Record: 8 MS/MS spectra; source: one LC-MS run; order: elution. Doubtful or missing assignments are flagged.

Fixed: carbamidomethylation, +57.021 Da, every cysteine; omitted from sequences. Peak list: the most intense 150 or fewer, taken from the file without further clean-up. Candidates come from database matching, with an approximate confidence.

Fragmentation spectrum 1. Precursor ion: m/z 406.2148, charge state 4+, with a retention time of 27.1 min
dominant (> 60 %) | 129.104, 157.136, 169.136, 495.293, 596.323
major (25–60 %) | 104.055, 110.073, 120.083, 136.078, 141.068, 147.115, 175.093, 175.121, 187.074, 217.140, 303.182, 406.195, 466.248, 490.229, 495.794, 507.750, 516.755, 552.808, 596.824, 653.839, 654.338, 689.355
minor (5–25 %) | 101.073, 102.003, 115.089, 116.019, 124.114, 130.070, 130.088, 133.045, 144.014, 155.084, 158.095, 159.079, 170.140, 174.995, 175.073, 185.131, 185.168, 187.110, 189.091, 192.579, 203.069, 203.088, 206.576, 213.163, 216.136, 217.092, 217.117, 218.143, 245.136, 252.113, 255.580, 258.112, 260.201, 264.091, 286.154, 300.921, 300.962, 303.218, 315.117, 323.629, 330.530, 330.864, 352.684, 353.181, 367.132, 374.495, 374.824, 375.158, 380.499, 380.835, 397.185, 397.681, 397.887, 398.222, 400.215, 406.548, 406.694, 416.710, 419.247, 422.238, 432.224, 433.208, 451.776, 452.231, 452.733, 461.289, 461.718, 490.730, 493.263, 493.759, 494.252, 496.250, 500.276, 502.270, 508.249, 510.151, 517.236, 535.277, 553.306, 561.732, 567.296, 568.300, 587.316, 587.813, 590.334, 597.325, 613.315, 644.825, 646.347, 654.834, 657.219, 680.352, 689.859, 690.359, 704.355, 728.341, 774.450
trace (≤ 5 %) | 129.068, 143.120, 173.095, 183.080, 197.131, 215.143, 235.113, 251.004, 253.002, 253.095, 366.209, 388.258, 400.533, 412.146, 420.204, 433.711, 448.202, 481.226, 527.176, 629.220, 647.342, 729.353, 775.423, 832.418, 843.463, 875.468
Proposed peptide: LMADSN(deam)SKKEEQIK (99%)
Assigned peaks: y1 at 147.115, y2 at 260.201, y3 at 388.258, y5 at 646.347, y6 at 774.450, y7^2+ at 451.776, y8^2+ at 495.293, y8^3+ at 330.530, y9^2+ at 552.808, y10^2+ at 596.323, y10^3+ at 397.887, y11^2+ at 653.839, y12^2+ at 689.355, b2 at 245.136, y1-H2O at 129.104, y1-NH3 at 130.088, y4-NH3 at 500.276, y10-H2O^2+ at 587.316, y12-H2O^2+ at 680.352, a2 at 217.140, imm. Q at 101.073, imm. M at 104.055, a2 iso1 at 218.143, y8^3+ iso1 at 330.864, y10^3+ iso1 at 398.222, y8^2+ iso1 at 495.794, y9^2+ iso1 at 553.306, y10-H2O^2+ iso1 at 587.813, y10^2+ iso1 at 596.824, y10^2+ iso2 at 597.325, y11^2+ iso1 at 654.338, y11^2+ iso2 at 654.834, y12^2+ iso1 at 689.859, y12^2+ iso2 at 690.359

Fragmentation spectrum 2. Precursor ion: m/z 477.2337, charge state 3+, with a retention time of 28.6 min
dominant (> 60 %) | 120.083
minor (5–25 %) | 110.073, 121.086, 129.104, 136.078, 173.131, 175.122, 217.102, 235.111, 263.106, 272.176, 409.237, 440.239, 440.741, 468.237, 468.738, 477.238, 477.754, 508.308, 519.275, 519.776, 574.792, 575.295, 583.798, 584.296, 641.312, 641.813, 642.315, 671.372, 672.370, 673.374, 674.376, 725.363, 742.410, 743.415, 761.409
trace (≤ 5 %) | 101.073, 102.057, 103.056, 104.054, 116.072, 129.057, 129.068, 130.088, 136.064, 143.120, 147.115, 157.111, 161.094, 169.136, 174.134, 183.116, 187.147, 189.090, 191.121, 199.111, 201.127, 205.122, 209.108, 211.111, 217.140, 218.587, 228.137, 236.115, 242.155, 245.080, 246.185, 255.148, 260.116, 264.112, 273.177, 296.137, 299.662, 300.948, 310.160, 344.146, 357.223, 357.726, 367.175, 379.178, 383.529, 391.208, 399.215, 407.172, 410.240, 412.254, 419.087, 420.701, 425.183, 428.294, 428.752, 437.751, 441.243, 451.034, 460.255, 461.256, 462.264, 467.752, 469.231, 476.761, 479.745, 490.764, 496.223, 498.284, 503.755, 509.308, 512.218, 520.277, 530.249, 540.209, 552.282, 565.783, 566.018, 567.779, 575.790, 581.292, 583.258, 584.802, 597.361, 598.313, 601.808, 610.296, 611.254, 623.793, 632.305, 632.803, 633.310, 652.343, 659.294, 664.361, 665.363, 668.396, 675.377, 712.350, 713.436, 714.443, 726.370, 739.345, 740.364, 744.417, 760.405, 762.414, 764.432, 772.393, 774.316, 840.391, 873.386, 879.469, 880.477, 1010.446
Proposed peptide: FDEGTHAYVHPR at M+1 (99%)
Assigned peaks: y1 at 175.122, y2 at 272.176, y3 at 409.237, y3^2+ at 205.122, y4 at 508.308, y5 at 671.372, y6 at 742.410, y7 at 879.469, y7^2+ at 440.239, y8^2+ at 490.764, y9^2+ at 519.275, y10^2+ at 583.798, y11^2+ at 641.312, b2 at 263.106, b6^2+ at 344.146, y1-H2O at 157.111, y2-NH3 at 255.148, y10-H2O^2+ at 574.792, y11-H2O^2+ at 632.305, a2 at 235.111, int. HA at 209.108, int. DE at 245.080, int. GTH at 296.137, int. EGTH at 425.183, imm. E at 102.057, imm. H at 110.073, imm. F at 120.083, imm. Y at 136.078, imm. F iso1 at 121.086, a2 iso1 at 236.115, b2 iso1 at 264.112, y2 iso1 at 273.177, y3 iso1 at 410.240, y7^2+ iso1 at 440.741, y7^2+ iso2 at 441.243, y4 iso1 at 509.308, y9^2+ iso1 at 519.776, y9^2+ iso2 at 520.277, y10-H2O^2+ iso1 at 575.295, y10^2+ iso1 at 584.296, y10^2+ iso2 at 584.802, y11-H2O^2+ iso1 at 632.803, y11-H2O^2+ iso2 at 633.310, y11^2+ iso1 at 641.813, y11^2+ iso2 at 642.315, y5 iso1 at 672.370, y6 iso1 at 743.415, y6 iso2 at 744.417, y7 iso1 at 880.477

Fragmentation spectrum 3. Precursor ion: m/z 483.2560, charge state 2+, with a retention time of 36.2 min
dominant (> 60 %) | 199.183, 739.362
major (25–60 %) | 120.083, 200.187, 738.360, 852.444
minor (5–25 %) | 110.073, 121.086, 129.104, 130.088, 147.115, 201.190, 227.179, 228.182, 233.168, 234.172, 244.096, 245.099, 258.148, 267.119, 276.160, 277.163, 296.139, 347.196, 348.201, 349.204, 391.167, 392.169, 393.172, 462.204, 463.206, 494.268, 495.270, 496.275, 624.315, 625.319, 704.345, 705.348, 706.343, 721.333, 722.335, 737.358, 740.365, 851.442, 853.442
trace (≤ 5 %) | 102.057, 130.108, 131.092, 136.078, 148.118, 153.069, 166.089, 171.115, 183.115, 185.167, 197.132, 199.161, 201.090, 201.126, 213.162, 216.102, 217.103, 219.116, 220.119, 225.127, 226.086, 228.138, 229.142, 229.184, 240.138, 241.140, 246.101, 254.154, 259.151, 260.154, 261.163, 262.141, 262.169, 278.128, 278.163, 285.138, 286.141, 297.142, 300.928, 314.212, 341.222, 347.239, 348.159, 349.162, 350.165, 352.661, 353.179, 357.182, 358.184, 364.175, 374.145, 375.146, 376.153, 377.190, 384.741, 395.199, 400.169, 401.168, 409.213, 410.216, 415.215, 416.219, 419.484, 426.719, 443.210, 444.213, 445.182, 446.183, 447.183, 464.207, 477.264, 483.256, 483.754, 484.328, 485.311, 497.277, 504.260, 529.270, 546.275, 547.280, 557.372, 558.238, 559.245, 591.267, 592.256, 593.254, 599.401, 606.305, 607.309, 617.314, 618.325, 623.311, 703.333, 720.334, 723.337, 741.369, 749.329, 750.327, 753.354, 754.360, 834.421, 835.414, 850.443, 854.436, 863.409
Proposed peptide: LFSAHFDK at M+1 (85%)
Assigned peaks: y1 at 147.115, y2 at 262.141, y3 at 409.213, y4 at 546.275, y5 at 617.314, y6 at 704.345, b2 at 261.163, y1-H2O at 129.104, y1-NH3 at 130.088, a2 at 233.168, imm. H at 110.073, imm. F at 120.083, imm. F iso1 at 121.086, y1-H2O iso1 at 130.108, y1-NH3 iso1 at 131.092, y1 iso1 at 148.118, b2 iso1 at 262.169, y4 iso1 at 547.280, y6 iso1 at 705.348

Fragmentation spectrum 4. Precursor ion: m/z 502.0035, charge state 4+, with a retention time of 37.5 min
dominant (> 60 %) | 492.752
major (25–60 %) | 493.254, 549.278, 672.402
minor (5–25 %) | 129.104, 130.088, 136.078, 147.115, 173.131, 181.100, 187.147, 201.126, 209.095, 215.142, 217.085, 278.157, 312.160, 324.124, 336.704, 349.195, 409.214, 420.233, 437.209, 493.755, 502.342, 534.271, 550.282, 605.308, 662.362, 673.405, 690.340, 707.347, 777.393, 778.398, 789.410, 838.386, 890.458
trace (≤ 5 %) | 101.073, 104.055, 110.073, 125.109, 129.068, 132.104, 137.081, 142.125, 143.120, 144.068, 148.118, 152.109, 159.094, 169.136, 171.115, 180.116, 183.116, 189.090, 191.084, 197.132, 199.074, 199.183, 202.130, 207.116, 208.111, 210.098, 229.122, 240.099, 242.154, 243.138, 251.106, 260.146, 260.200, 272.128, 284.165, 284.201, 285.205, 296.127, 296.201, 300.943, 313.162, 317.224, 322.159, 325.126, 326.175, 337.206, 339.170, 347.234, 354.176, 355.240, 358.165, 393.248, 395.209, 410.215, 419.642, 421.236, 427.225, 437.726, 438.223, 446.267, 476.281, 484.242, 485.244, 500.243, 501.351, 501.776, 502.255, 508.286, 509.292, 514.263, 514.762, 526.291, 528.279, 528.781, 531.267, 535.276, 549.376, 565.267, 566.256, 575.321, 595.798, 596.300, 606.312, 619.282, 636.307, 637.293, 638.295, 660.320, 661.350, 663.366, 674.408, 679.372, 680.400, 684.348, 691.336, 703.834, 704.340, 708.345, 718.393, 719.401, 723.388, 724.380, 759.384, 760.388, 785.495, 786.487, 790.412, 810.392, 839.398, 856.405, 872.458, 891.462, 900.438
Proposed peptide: EVQQLSEYTQHHFTTR at M+1 (80%)
Assigned peaks: y5 at 661.350, y8^2+ at 514.263, y9^2+ at 595.798, y10^2+ at 660.320, y11^2+ at 703.834, b2 at 229.122, b3-H2O at 339.170, b14-NH3^2+ at 856.405, a2 at 201.126, imm. Q at 101.073, imm. H at 110.073, imm. Y at 136.078, imm. Y iso1 at 137.081, a2 iso1 at 202.130, y8^2+ iso1 at 514.762, y9^2+ iso1 at 596.300, y11^2+ iso1 at 704.340

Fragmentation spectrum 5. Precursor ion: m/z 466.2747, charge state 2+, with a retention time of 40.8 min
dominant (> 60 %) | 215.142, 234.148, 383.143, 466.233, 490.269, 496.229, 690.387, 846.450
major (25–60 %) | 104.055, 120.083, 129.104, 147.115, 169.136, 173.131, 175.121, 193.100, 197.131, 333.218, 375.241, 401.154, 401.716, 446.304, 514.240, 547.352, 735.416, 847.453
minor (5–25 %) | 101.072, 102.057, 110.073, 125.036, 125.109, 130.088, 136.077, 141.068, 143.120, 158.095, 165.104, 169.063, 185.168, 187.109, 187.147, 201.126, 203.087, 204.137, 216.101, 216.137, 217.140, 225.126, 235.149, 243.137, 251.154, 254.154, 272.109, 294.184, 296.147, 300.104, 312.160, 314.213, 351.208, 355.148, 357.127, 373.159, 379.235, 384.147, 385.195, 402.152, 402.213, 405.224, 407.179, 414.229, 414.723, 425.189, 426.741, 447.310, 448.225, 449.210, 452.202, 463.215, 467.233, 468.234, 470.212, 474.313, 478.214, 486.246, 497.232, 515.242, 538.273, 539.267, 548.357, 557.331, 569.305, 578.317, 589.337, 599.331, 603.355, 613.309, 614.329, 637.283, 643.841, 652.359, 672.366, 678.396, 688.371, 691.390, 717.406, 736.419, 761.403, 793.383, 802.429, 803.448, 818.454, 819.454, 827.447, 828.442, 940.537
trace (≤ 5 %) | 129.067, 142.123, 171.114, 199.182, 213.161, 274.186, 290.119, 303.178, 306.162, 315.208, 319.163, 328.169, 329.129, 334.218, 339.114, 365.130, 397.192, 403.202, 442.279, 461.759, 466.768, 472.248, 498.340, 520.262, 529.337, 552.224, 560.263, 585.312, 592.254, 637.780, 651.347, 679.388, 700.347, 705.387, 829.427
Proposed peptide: LT(-h2o)GMTLVSK (90%)
Assigned peaks: y1 at 147.115, y2 at 234.148, y3 at 333.218, y4 at 446.304, y5 at 547.352, y6 at 678.396, y7 at 735.416, y8 at 818.454, b2 at 197.131, b3 at 254.154, b4 at 385.195, b5 at 486.246, b6 at 599.331, y1-H2O at 129.104, y1-NH3 at 130.088, y2-H2O at 216.137, y3-H2O at 315.208, y4-NH3^2+ at 215.142, y5-H2O at 529.337, y7-H2O at 717.406, b5-H2O at 468.234, a2 at 169.136, int. T(-h2o)GM at 272.109, int. GMT at 290.119, int. TLV at 314.213, int. T(-h2o)GMT at 373.159, imm. M at 104.055, y2 iso1 at 235.149, y3 iso1 at 334.218, y4 iso1 at 447.310, y5 iso1 at 548.357, y7 iso1 at 736.419, y8 iso1 at 819.454

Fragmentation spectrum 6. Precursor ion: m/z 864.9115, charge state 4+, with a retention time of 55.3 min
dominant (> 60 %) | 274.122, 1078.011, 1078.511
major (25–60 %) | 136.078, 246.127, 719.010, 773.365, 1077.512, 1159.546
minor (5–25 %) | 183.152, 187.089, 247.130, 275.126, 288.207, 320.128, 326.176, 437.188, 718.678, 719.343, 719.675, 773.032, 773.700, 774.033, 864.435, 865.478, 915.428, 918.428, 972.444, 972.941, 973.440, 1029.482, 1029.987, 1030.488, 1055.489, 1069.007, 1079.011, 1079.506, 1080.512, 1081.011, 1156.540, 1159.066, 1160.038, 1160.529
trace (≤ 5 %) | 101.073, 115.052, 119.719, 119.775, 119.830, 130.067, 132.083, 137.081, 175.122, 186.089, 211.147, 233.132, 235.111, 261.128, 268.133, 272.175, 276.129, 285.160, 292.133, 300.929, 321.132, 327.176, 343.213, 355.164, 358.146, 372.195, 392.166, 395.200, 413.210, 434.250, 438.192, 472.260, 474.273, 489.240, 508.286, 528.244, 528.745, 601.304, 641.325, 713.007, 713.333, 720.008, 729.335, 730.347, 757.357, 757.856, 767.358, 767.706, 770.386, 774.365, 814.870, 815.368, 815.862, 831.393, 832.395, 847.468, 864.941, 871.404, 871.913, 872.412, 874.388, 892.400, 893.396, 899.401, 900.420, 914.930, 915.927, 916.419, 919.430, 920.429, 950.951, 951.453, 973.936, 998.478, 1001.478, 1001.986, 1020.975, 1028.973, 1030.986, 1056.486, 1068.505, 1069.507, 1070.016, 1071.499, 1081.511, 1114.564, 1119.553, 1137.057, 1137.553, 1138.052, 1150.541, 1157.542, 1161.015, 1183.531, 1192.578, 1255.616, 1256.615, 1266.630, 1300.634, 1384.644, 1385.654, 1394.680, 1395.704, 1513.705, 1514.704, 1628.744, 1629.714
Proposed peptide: QGVSPEMYYQLTGTTEEDLHKQMEADADIR at M+1 (90%)
Assigned peaks: y1 at 175.122, y2 at 288.207, y4 at 474.273, y7^2+ at 395.200, y15^2+ at 900.420, y16^2+ at 950.951, y17^2+ at 1001.478, y18^2+ at 1029.987, y19^2+ at 1080.512, y20^2+ at 1137.057, b2 at 186.089, b3 at 285.160, b4 at 372.195, b7 at 729.335, b8 at 892.400, b10 at 1183.531, y18-H2O^2+ at 1020.975, y19-H2O^2+ at 1071.499, y21-NH3^2+ at 1192.578, b3-NH3 at 268.133, b4-NH3 at 355.164, b8-H2O at 874.388, a1 at 101.073, imm. Y at 136.078, imm. Y iso1 at 137.081, b8 iso1 at 893.396, y16^2+ iso1 at 951.453, y17^2+ iso1 at 1001.986, y18^2+ iso1 at 1030.488, y18^2+ iso2 at 1030.986, y19^2+ iso1 at 1081.011, y19^2+ iso2 at 1081.511, y20^2+ iso1 at 1137.553, y20^2+ iso2 at 1138.052

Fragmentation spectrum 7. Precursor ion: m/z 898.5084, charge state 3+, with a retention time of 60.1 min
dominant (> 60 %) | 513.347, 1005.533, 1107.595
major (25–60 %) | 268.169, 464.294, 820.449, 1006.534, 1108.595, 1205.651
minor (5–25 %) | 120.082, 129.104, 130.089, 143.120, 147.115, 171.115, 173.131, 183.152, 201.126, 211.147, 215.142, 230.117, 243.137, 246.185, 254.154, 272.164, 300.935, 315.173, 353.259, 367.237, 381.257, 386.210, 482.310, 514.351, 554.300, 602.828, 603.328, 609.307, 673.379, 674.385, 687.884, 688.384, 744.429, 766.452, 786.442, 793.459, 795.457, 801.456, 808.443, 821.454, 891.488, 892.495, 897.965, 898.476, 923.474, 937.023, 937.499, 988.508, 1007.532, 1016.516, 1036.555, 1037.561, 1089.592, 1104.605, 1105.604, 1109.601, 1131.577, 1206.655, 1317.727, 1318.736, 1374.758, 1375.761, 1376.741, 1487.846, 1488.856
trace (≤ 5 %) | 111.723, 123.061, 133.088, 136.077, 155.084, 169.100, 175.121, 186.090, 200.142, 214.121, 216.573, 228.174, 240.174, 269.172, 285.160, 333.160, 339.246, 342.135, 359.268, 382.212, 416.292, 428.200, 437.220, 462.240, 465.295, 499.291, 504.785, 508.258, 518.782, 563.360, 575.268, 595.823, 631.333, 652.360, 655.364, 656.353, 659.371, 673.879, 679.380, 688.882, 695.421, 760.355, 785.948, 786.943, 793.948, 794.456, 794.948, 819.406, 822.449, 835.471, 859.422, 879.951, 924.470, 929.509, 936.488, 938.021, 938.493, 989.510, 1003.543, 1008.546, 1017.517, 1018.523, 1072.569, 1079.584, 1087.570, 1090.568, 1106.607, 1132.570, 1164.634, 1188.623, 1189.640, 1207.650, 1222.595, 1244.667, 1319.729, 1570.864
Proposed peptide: GITQVT(-h2o)ARDLAPLGITVNAFCPGIVK (45%); alternatively GITQVTARD(-h2o)LAPLGITVNAFCPGIVK (40%)
Assigned peaks (top candidate): y1 at 147.115, y2 at 246.185, y3 at 359.268, y4 at 416.292, y5 at 513.347, y6 at 673.379, y7 at 820.449, y8 at 891.488, y9 at 1005.533, y10 at 1104.605, y11 at 1205.651, y15^2+ at 793.459, b2 at 171.115, b3 at 272.164, b5 at 499.291, b16^2+ at 795.457, y1-H2O at 129.104, y1-NH3 at 130.089, y2-H2O at 228.174, y6-NH3 at 656.353, y9-NH3 at 988.508, y10-NH3 at 1087.570, y11-NH3 at 1188.623, b3-H2O at 254.154, b4-H2O at 382.212, a2 at 143.120, int. T(-h2o)A at 155.084, int. AP at 169.100, int. TV-CO at 173.131, int. PL-CO at 183.152, int. NA at 186.090, int. TV at 201.126, int. PL at 211.147, int. VN at 214.121, int. IT at 215.142, int. TQ at 230.117, int. PLG at 268.169, int. VNA at 285.160, int. TVN at 315.173, int. NAF at 333.160, int. PGIV at 367.237, int. PLGI at 381.257, int. TVNA at 386.210, int. CPGI at 428.200, imm. F at 120.082, int. PLG iso1 at 269.172, y5 iso1 at 514.351, y6 iso1 at 674.385, y7 iso1 at 821.454, y8 iso1 at 892.495, y9-NH3 iso1 at 989.510, y9 iso1 at 1006.534, y9 iso2 at 1007.532, y10 iso1 at 1105.604, y10 iso2 at 1106.607, y11 iso1 at 1206.655, y11 iso2 at 1207.650

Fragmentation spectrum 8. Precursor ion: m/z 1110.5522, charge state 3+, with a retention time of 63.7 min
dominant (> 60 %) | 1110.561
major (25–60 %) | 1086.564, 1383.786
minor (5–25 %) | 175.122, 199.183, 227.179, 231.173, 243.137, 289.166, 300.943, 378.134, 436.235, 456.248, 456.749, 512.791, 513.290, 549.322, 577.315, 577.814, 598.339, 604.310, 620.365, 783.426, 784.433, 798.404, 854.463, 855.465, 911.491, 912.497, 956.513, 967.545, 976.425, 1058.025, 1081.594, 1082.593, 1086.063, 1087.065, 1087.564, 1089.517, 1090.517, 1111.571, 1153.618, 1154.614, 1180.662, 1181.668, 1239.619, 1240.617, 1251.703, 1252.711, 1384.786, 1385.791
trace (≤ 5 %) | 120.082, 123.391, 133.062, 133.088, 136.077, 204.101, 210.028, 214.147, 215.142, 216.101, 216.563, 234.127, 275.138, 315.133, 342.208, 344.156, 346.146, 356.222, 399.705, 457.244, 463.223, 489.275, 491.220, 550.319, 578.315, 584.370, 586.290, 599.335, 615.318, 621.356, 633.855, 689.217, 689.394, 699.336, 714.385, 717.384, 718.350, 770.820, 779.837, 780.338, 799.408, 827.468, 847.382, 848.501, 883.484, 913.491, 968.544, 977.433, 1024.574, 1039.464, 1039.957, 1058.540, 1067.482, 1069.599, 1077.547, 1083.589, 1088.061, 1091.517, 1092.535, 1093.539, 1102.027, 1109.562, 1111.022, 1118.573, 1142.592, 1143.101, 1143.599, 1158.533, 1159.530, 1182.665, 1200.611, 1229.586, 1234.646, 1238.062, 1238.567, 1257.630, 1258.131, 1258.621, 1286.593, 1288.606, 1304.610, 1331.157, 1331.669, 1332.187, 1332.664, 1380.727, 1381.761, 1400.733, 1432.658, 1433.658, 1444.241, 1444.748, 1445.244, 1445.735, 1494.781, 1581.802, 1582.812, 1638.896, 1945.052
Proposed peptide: NFFTHAEEISQQGEESNEAVNLAYALFNR at M+1 (90%)
Assigned peaks: y1 at 175.122, y2 at 289.166, y3 at 436.235, y4 at 549.322, y5 at 620.365, y6 at 783.426, y7 at 854.463, y8 at 967.545, y9 at 1081.594, y10 at 1180.662, y11 at 1251.703, y12 at 1380.727, y13 at 1494.781, y14 at 1581.802, b6 at 718.350, b7 at 847.382, b8 at 976.425, b9 at 1089.517, b11 at 1304.610, b12 at 1432.658, b18^2+ at 1039.464, b22^2+ at 1238.062, b10-H2O at 1158.533, b10-NH3 at 1159.530, b11-H2O at 1286.593, a2 at 234.127, int. QGE at 315.133, int. ISQQ at 457.244, imm. F at 120.082, imm. Y at 136.077, y6 iso1 at 784.433, y7 iso1 at 855.465, y8 iso1 at 968.544, b8 iso1 at 977.433, b18^2+ iso1 at 1039.957, y9 iso1 at 1082.593, y9 iso2 at 1083.589, b9 iso1 at 1090.517, b9 iso2 at 1091.517, y10 iso1 at 1181.668, y10 iso2 at 1182.665, b22^2+ iso1 at 1238.567, y11 iso1 at 1252.711, b12 iso1 at 1433.658, y14 iso1 at 1582.812

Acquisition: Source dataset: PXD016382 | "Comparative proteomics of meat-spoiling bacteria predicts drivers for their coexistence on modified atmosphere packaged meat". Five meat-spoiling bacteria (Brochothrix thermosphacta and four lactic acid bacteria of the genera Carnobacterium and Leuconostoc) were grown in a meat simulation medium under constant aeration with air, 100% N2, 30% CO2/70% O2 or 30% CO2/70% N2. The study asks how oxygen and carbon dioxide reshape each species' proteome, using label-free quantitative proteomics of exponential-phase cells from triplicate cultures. The sample: material: bacterial cells; medium: meat simulation medium; time: exponential growth phase. Enzyme used for proteolysis: trypsin. Mass spectrometer Q Exactive HF-X, fragmentation HCD.